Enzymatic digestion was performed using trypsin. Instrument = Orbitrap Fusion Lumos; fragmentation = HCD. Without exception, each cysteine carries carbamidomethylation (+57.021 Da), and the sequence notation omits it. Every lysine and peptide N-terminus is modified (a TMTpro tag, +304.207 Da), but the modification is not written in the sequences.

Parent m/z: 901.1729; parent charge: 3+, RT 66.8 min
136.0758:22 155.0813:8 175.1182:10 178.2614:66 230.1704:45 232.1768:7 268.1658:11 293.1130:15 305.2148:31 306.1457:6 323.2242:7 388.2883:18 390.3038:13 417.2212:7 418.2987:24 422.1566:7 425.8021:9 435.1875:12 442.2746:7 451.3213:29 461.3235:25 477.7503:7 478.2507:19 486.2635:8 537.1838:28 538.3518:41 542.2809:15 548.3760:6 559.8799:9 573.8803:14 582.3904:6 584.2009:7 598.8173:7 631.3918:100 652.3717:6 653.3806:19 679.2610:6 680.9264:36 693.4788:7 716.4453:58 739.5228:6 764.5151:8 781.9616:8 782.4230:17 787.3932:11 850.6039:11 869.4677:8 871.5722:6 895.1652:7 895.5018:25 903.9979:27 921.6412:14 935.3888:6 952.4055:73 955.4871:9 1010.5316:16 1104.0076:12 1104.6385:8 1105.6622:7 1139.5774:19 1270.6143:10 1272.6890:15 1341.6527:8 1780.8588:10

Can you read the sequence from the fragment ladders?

The precursor ion (m/z 901.1729, charge 3+) has a neutral mass of 2700.497 Da.

y series, read from the C-terminus, starting from water plus a proton (19.018):
y2 538.3518: +519.3340 = a mass that would fit K(+304.21) + S
y3 653.3806: +115.0288 = D
y4 782.4230: +129.0424 = E
y5 895.5018: +113.0788 = L/I
y6 1010.5316: +115.0298 = D
y7 1139.5774: +129.0458 = E
y8 1270.6143: +131.0369 = M
y9 1341.6527: +71.0384 = A
y(n) 1780.8588: +439.2061 = an unresolved gap
Last y -> MH+ (whole peptide): 920.65 = an unresolved gap

b series, read from the N-terminus, beginning at a proton (1.007):
b1 418.2987: +417.2914 = L/I with the terminal +304.21
b2 850.6039: +432.3052 = K(+304.21)
b3 921.6412: +71.0373 = A

Reading, N- to C-terminus: LKA(439.2061 Da)AMEDLED(519.3340 Da) (unresolved stretches are given as masses). L = Leu or Ile.

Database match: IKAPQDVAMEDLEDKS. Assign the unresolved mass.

439.2061: PQDV, 439.207 by calculation
519.3340: K[+304.2071]S, 519.334 by calculation
The peptide's calculated mass is 2700.483 Da.

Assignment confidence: secure, 99%
Labelled peaks:
y2: 538.3518
y3: 653.3806
y4: 782.4230
y5: 895.5018
y6: 1010.5316
y7: 1139.5774
y8: 1270.6143
y9: 1341.6527
y13: 1780.8588
b1: 418.2987
b2: 850.6039
b2++: 425.8021
b3: 921.6412
b3++: 461.3235
b5++: 573.8803
b6++: 631.3918
b7++: 680.9264
b8++: 716.4453
b9++: 781.9616
b11++: 903.9979
a1: 390.3038
p-H2O+++: 895.1652
tag ion: 305.2148